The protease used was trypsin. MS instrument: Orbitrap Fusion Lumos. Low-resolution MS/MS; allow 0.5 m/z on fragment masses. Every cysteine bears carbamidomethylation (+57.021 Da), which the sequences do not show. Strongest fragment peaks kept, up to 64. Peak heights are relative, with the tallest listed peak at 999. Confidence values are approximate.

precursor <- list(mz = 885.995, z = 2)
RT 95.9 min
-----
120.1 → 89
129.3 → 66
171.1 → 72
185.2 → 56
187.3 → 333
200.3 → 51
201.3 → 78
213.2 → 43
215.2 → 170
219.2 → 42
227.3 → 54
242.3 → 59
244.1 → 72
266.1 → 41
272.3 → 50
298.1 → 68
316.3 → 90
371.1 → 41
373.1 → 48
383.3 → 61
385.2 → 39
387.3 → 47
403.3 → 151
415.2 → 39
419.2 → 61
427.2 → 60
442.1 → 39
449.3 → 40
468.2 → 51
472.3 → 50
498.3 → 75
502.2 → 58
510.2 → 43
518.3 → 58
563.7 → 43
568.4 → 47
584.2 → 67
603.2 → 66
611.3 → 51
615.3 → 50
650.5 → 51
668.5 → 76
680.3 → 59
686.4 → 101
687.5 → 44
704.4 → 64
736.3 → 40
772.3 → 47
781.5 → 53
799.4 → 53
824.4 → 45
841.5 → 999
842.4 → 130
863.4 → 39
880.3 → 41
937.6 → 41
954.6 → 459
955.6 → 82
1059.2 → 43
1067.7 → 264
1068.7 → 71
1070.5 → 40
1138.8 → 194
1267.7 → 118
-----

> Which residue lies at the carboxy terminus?
Arginine, symbol R.

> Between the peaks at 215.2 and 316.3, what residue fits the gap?
The gap is 101.1, which matches threonine (T), residue mass 101.0.

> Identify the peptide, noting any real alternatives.
TITSTEALLPLLDEVR (0.99)

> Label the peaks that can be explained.
187.3 [a2], 215.2 [b2], 316.3 [b3], 403.3 [y3 or b4], 518.3 [y4], 615.3 [b6-H2O], 686.4 [b7-H2O], 687.5 [b7-H2O isotope], 704.4 [b7], 799.4 [b8-H2O], 824.4 [y7-NH3], 841.5 [y7], 842.4 [y7 isotope], 937.6 [y8-NH3], 954.6 [y8], 955.6 [y8 isotope], 1067.7 [y9], 1068.7 [y9 isotope], 1138.8 [y10], 1267.7 [y11]

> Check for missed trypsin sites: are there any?
None present.

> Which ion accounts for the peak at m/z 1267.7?
That peak, m/z 1267.7, is y11: the last 11 residues (EALLPLLDEVR), charge 1+.

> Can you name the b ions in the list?
b2, b3 and b7.